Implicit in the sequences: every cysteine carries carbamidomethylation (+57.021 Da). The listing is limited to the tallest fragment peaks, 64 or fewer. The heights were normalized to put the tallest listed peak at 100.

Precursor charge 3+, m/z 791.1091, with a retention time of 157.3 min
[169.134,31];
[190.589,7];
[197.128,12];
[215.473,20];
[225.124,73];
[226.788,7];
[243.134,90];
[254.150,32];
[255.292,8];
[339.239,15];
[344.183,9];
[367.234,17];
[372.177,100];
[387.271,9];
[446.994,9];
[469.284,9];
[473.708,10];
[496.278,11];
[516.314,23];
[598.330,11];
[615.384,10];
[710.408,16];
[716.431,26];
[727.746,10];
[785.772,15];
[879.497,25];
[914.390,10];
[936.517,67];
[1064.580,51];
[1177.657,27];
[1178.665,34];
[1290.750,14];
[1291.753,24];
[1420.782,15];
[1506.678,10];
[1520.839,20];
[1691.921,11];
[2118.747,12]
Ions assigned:
- y3 +VLR, 387.271
- y4 +E, 516.314
- y5 +V, 615.384
- y6 +T, 716.431
- y7 +Y, 879.497
- y8 +G, 936.517
- y9 +Q, 1064.580
- y10 +L, 1177.657
- y11 +L, 1290.750
- y13 +TE, 1520.839
- b2 +(+42.01)-SI, 243.134
- b3 +E, 372.177
- b2-H2O, 225.124
- a3, 344.183
- internal-PV-CO, 169.134
- internal-PV, 197.128
- internal-PVG, 254.150
- internal-IPVG, 367.234
- y10 M+1, 1178.665
Proposed peptide: (+42.01)-SIEIPVGLTELLQGYTVEVLR
Assignment confidence: 99%
Modifications: acetylation on the N-terminus | Formula: C108H179N25O34 | Precursor error: +0.4 ppm | Source protein: cAMP-dependent protein kinase type II-alpha regulatory subunit (PRKAR2A, A0A671YT49) | Organism: Sparus aurata | Measured neutral mass: 2370.305 Da | Stretches of unproven order: S1-I2, I4-L8, T9-E10, V19-R21

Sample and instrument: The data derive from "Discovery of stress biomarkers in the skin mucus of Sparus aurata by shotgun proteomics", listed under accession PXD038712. Origin (species): Sparus aurata. Sample conditions: material: skin mucus; treatment: hypoxia. Proteins were digested with trypsin. Instrument for these spectra: Q Exactive.